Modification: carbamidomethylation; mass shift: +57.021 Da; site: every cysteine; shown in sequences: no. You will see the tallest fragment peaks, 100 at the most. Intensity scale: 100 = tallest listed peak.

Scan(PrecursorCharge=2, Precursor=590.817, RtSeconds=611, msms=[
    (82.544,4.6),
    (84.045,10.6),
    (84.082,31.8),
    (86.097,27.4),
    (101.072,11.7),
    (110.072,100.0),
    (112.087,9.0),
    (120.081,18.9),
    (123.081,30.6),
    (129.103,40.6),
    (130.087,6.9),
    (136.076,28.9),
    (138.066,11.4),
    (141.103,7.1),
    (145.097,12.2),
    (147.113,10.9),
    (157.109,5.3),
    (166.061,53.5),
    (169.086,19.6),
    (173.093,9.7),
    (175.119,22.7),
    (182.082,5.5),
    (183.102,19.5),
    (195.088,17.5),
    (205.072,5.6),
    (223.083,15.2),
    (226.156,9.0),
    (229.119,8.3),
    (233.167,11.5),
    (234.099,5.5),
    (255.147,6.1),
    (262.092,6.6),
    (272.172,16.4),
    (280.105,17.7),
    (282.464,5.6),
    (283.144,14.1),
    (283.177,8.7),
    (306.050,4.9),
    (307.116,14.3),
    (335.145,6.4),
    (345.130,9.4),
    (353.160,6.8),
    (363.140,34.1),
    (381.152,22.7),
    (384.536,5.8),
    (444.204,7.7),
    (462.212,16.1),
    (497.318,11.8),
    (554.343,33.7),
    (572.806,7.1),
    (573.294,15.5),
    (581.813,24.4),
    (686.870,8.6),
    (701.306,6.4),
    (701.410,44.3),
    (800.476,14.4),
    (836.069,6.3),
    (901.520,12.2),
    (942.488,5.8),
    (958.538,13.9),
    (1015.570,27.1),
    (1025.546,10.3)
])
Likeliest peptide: [Formyl]-HGGTVFGPKPR
How sure: 90%
Mods: formylation on the N-terminus | Explained intensity: 59% | Cleavages seen: 9 of 10 | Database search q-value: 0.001 | Protein's organism: Nitrospira moscoviensis | Neutral mass: 1179.619 Da
Identified fragments: y1 175.12; y2 272.17; y4 497.32; y5 554.34; y6 701.41; y7 800.48; y8 901.52; y10 1015.57; b1 166.06; b2 223.08; b3 280.11; b4 381.15; y1-H2O 157.11; y2-NH3 255.15; b2-H2O 205.07; b3-H2O 262.09; b4-H2O 363.14; b5-H2O 462.21; a1 138.07; a2 195.09; a4 353.16; precursor-H2O^2 581.81; internal PK 226.16; internal GPK 283.18; immonium K-NH3 84.08; immonium H 110.07; immonium R-NH3 112.09; immonium F 120.08

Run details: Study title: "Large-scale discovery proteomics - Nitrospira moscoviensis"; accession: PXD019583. In terms of species, the sample is from Nitrospira moscoviensis. Sample details: strain: M-1; genome: NZ_CP011801.1; material: cells; medium: NOB mineral salts medium with nitrite; setting: membrane bioreactor, steady state; extract: membrane protein fraction (DDM solubilised). Protein digestion was performed with trypsin. Instrument of acquisition: Q Exactive.